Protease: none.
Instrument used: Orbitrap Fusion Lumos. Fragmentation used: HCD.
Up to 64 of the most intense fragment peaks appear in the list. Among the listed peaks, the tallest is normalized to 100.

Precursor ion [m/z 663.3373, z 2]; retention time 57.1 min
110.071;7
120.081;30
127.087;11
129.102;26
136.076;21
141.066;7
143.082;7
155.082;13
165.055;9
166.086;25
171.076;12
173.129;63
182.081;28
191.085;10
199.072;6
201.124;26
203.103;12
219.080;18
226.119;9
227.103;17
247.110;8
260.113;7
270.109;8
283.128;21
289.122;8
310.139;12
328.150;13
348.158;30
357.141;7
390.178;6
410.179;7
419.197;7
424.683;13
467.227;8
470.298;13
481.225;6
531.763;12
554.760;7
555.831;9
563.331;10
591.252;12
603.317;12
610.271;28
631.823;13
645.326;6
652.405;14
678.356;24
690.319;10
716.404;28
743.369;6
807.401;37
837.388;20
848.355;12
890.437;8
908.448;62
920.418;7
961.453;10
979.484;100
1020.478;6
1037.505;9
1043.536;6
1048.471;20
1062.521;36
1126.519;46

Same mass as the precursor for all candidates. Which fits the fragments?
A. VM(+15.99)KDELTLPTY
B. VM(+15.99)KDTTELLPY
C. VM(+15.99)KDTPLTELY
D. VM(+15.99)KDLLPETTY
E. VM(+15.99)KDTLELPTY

Option D.

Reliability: 0.99
Fragment matches: 182.081 y1 | 610.271 y5 | 716.404 b6 | 283.128 y2 | 136.076 imm Y | 652.405 b6-CH4SO | 603.317 b5 | 247.110 b2 | 1043.536 b9
Another precursor seems to contribute: SIM(+15.99)ATEDRQLF, 2+, precursor 663.82. Ions: 166.086 y1 | 201.124 b2 | 348.158 b3 | 419.197 b4 | 563.331 y4 | 678.356 y5 | 807.401 y6 | 908.448 y7 | 920.418 b8 | 979.484 y8 | 1048.471 b9 | 1126.519 y9